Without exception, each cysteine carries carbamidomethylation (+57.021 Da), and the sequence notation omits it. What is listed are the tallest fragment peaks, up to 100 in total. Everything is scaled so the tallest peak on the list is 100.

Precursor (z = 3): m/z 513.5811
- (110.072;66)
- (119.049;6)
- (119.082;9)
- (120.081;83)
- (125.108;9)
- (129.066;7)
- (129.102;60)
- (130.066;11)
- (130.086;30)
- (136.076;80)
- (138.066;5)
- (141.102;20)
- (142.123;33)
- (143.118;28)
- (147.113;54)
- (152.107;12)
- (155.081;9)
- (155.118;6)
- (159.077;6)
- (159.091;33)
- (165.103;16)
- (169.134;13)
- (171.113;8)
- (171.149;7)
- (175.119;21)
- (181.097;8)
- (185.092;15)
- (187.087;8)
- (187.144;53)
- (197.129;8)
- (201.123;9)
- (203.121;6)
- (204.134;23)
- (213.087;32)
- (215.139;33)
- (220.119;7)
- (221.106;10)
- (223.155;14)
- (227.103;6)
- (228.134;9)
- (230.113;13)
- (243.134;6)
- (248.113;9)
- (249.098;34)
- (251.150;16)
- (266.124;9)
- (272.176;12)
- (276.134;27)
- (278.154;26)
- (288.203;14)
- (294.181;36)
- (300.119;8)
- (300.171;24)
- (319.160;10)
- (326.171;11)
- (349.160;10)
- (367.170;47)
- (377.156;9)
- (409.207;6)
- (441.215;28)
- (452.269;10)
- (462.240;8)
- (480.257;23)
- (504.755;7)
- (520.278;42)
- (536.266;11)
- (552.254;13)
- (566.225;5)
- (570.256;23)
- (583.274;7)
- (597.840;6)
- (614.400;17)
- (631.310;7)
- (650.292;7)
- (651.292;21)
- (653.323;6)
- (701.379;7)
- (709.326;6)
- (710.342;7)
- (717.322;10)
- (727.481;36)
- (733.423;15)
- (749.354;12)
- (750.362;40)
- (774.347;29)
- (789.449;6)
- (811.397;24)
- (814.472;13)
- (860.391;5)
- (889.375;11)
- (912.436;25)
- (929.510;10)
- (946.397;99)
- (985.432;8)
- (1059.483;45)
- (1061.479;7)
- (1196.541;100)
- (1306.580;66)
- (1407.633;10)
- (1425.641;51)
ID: LTQHIGDGFEYMK
Probability: 99%
Alternatives: none close
Mods: none; Monoisotopic mass: 1537.7235 Da; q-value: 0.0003; From protein: Spermidine synthase (NEMVEDRAFT_v1g165376, A7S1R0); Residues: 137-149; Taxon: Nematostella vectensis; Precursor neutral mass: 1537.721 Da; Residues the ladder does not order: none
Identified fragments: 110.072 (H immonium); 120.081 (F immonium); 129.102 (y1-H2O); 130.086 (y1-NH3); 136.076 (Y immonium); 143.118 (internal IG-CO); 147.113 (y1); 171.113 (internal IG); 187.144 (a2); 197.129 (b2-H2O); 215.139 (b2); 223.155 (internal HI-CO); 230.113 (internal TQ); 251.150 (internal HI); 266.124 (internal QH); 278.154 (y2); 326.171 (b3-NH3); 349.160 (internal TQH-H2O); 367.170 (internal TQH); 441.215 (y3); 480.257 (b4); 552.254 (y4-H2O); 570.256 (y4); 717.322 (y5); 774.347 (y6); 889.375 (y7); 946.397 (y8); 1059.483 (y9); 1196.541 (y10); 1306.580 (y11-H2O); 1407.633 (y12-H2O); 1425.641 (y12)

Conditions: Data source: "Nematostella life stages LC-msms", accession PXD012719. The sample was obtained from Nematostella vectensis. The digest was prepared with trypsin. The instrument in this experiment was Q Exactive. Fragment m/z values are singly charged equivalents where a charge could be assigned, and as recorded otherwise.